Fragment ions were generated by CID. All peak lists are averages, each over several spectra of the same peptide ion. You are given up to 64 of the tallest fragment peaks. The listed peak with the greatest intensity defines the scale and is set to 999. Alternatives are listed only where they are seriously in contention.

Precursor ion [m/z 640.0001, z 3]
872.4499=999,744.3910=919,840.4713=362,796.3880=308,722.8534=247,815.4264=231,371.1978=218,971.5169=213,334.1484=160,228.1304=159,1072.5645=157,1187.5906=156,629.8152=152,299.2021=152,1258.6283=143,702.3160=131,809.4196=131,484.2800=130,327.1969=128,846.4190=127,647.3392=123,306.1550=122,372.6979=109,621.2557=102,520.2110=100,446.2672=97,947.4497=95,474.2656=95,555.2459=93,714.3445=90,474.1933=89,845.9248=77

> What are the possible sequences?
{"GGLVFWADTVGAPYIHSK": 0.99}

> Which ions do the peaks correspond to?
228.1304 b(3)
299.2021 a(4)
306.1550 internal FW-CO
327.1969 b(4)
334.1484 internal FW
371.1978 y(3)
372.6979 y(6)(2+)
446.2672 a(5)
474.1933 internal WADT
474.2656 b(5)
484.2800 y(4)
520.2110 internal FWAD
629.8152 y(12)(2+)
647.3392 y(5)
714.3445 y(13)-NH3(2+)
722.8534 y(13)(2+)
744.3910 y(6)
796.3880 y(14)(2+)
815.4264 y(7)
845.9248 y(15)(2+)
846.4190 y(15)(2+)+i
872.4499 y(8)
947.4497 b(9)
971.5169 y(9)
1072.5645 y(10)
1187.5906 y(11)
1258.6283 y(12)

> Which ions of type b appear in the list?
b3, b4, b5 and b9.

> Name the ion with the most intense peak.
The peak at m/z 872.4499 is assigned to y(8), which represents the last 8 residues (GAPYIHSK), charge 1+.